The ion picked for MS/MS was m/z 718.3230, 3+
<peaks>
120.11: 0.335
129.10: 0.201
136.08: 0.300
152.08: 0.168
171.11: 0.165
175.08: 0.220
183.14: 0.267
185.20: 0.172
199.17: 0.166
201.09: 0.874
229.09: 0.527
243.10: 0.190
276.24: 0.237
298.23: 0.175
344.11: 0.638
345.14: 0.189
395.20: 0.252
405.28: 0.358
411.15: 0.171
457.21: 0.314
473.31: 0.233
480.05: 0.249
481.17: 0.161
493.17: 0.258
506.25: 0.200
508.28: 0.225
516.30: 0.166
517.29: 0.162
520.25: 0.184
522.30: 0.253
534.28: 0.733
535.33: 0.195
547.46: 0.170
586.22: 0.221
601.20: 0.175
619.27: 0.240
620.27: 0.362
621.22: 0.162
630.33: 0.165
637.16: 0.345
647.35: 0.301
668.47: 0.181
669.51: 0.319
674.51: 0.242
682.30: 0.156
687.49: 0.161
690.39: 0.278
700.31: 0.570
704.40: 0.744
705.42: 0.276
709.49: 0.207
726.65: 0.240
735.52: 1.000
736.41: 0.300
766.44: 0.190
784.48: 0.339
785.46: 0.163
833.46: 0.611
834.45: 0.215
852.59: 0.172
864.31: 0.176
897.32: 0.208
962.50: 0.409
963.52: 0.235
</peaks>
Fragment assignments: y1 (175.08) | y2 (276.24) | y3 (405.28) | y4 (534.28) | y5 (647.35) | y6 (704.40) | y7 (833.46) | y8 (962.50) | y13²⁺ (784.48) | b2 (229.09) | b3 (344.11) | b4 (457.21) | b5 (586.22) | y4-H2O (516.30) | b10-H3PO4²⁺ (547.46) | a2 (201.09) | y5-NH3 or y11-H3PO4²⁺ (630.33) | y13-H3PO4²⁺ or y12²⁺ (735.52) | y4 iso1 (535.33) | y6 iso1 (705.42) | y7 iso1 (834.45)
Proposed peptides: {"DLDLEPLS[Phospho]DLEEGLEETR": "firm"}
Mods: phosphorylation on S8 | Chemical formula: C87H142N21O40P | Precursor mass error: +0.5 ppm | Share of listed intensity explained: 47% | Protein's organism: Homo sapiens | Observed mass: 2151.947 Da | Residues the ladder does not order: D1-L2, P6-L10

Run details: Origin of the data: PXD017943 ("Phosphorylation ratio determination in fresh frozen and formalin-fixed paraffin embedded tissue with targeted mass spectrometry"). The sample was obtained from Homo sapiens. Conditions of this sample: material: fresh frozen brain tissue; clinical group: normal brain. Note that the instrument was Orbitrap Fusion Lumos. Fragment m/z values are accurate only to about 0.5.